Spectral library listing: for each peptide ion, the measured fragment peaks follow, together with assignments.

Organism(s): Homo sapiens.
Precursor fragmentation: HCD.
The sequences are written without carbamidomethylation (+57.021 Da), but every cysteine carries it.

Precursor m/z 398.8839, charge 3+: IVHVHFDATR
[
mz:746.357 int:100 y6
mz:237.134 int:81 internal VH
mz:209.140 int:54 internal VH-CO
mz:110.071 int:49 Imm-H
mz:347.204 int:46 y3
mz:491.746 int:43 y8++
mz:845.425 int:41 y7
mz:609.299 int:41 y5
mz:185.165 int:40 a2
mz:462.230 int:33 y4
mz:120.081 int:27 Imm-F
mz:373.682 int:24 y6++
mz:356.182 int:21
mz:541.280 int:17 y9++
mz:166.061 int:15
mz:328.166 int:15 y8+++
mz:175.119 int:14 y1
mz:336.202 int:14 internal VHV
mz:220.108 int:13
mz:423.216 int:11 y7++
mz:164.118 int:9
mz:314.170 int:9
mz:350.218 int:9 b3
mz:486.267 int:9
mz:171.149 int:7
mz:213.159 int:6 b2
mz:285.134 int:6 internal HF
mz:361.188 int:6 y9+++
mz:199.144 int:5
mz:239.212 int:4
mz:474.225 int:4
mz:729.331 int:4 y6-NH3
mz:279.679 int:4
mz:263.102 int:4 internal FD
mz:586.347 int:4 b5
mz:259.139 int:4 y2-NH3
mz:305.152 int:4 y5++
mz:138.066 int:4
mz:257.139 int:4 internal HF-CO
mz:265.129 int:4
mz:449.286 int:3 b4
mz:183.149 int:3
mz:158.092 int:3 y1-NH3
mz:318.647 int:3
mz:276.166 int:3 y2
mz:197.128 int:3
mz:201.123 int:3
mz:473.264 int:3 internal VHVH
mz:636.288 int:3
mz:244.165 int:3
mz:267.206 int:3
mz:173.603 int:3
mz:129.103 int:3
mz:382.149 int:3
mz:201.087 int:2
mz:192.113 int:2
mz:211.143 int:2
mz:445.207 int:2 y4-NH3
mz:641.445 int:2
mz:499.227 int:2 internal VHFD
mz:592.275 int:1 y5-NH3
mz:305.991 int:1
mz:482.739 int:1 y8-H2O++
mz:384.203 int:1 internal VHF
]
Match probability: 99%

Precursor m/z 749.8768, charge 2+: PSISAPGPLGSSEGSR
[
mz:1043.507 int:100 y11
mz:1201.577 int:16 y13
mz:438.232 int:15 b5-H2O
mz:522.257 int:15 y11++
mz:307.139 int:13
mz:185.091 int:11 b2
mz:280.164 int:10 b3-H2O
mz:1114.540 int:9 y12
mz:456.243 int:9 b5
mz:325.149 int:8
mz:420.222 int:8
mz:385.206 int:7 b4
mz:367.196 int:7 b4-H2O
mz:167.081 int:6 b2-H2O
mz:889.436 int:6 y9
mz:946.458 int:6 y10
mz:558.294 int:5
mz:679.299 int:5 y7
mz:428.251 int:5 a5
mz:298.175 int:5 b3
mz:410.237 int:4
mz:157.096 int:3 a2
mz:319.171 int:3 y3
mz:768.893 int:3
mz:543.247 int:3
mz:557.775 int:3 y12++
mz:741.364 int:3 p-NH3++
mz:1314.660 int:3 y14
mz:175.118 int:2 y1
mz:1025.496 int:2 y11-H2O
mz:956.471 int:2
mz:270.179 int:2 a3
mz:740.866 int:2 p-H2O++
mz:595.165 int:2
mz:392.227 int:2
mz:207.111 int:2
mz:602.319 int:2
mz:1401.698 int:2 y15
mz:567.174 int:1
mz:231.018 int:1
mz:445.221 int:1 y9++
]
Match probability: 99%

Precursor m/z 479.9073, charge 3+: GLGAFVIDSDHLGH
[
mz:143.117 int:100 a2
mz:120.081 int:67 Imm-F
mz:276.133 int:39 internal GAF
mz:219.148 int:33 internal FV-CO
mz:780.322 int:29 y7
mz:171.112 int:27 b2
mz:893.407 int:26 y8
mz:228.133 int:20 b3
mz:665.298 int:17 y6
mz:231.112 int:15
mz:568.233 int:13
mz:185.164 int:12 internal VI-CO
mz:375.201 int:12 internal GAFV
mz:247.143 int:12 internal FV
mz:156.076 int:11 y1
mz:463.240 int:11 y4
mz:681.318 int:10
mz:110.071 int:9 Imm-H
mz:347.206 int:9
mz:213.097 int:9 y2
mz:326.181 int:9 y3
mz:447.208 int:8 y8++
mz:625.254 int:8
mz:271.175 int:8 a4
mz:169.133 int:8
mz:197.128 int:7
mz:455.150 int:7 internal DSDH
mz:540.239 int:6
mz:738.338 int:6
mz:992.474 int:5 y9
mz:333.153 int:5 y6++
mz:527.294 int:5 b6-H2O
mz:219.115 int:5
mz:496.742 int:5 y9++
mz:762.312 int:5 y7-H2O
mz:390.665 int:5 y7++
mz:191.117 int:4
mz:183.112 int:4
mz:875.398 int:4 y8-H2O
mz:232.124 int:4 y4++
mz:340.123 int:4 internal SDH
mz:213.158 int:4 internal VI
mz:647.283 int:3 y6-H2O
mz:653.322 int:3
mz:453.209 int:3 internal SDHL
mz:330.180 int:3
mz:510.229 int:3
mz:254.149 int:3
mz:229.117 int:3 internal ID
mz:251.149 int:3 internal HL
mz:427.155 int:3
mz:578.269 int:2 y5
mz:344.195 int:2
mz:299.171 int:2 b4
mz:136.075 int:2
mz:570.271 int:2 y10++
mz:322.112 int:2 internal SDH-H2O
mz:318.180 int:2 internal AFV
mz:418.244 int:2
mz:438.204 int:2 y8-H2O++
mz:195.087 int:2 y2-H2O
mz:308.170 int:2 y3-H2O
mz:443.264 int:2
mz:756.348 int:2
]
Match probability: 99%